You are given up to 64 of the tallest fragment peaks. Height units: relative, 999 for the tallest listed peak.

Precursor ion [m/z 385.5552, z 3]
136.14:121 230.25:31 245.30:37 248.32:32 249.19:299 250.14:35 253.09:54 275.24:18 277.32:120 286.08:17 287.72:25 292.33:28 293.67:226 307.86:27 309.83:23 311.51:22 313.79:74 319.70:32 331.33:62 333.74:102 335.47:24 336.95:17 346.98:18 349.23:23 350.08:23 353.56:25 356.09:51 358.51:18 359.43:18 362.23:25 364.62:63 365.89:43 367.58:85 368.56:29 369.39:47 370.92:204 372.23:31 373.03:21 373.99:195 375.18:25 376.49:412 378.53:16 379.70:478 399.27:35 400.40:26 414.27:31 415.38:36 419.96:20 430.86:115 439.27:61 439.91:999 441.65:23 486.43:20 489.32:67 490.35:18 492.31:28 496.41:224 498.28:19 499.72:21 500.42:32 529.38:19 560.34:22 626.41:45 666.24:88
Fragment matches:
y1	376.49
y2	489.32
y3	626.41
y5++	439.91
y5+++	293.67
y6++	496.41
b2	277.32
b3	414.27
b5	666.24
b5++	333.74
y5-H2O++	430.86
a2	249.19
precursor-H2O+++	379.70
imm. Y	136.14
y2 iso1	490.35
Peptide candidates:
1) YLHDHIK(tmt): 99%
Monoisotopic mass: 1153.6447 Da; Bonds covered: 6 of 6; Protein match: Large ribosomal subunit protein eL22 (PAPYR_1076, A0ABQ8UVK2); Residues: 36-42; Taxon: Paratrimastix pyriformis; Precursor neutral mass: 1153.644 Da; Residues whose order the peaks leave open: none

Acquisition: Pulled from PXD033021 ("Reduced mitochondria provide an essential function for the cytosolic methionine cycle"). Species: Paratrimastix pyriformis. The sample: material: cells; tmt channels: differential centrifugation subcellular fractions (LOPIT). Enzymatic digestion was performed using trypsin. Spectra from Orbitrap Fusion, fragmentation method CID. The fragment scans are low resolution (about ±0.5 m/z).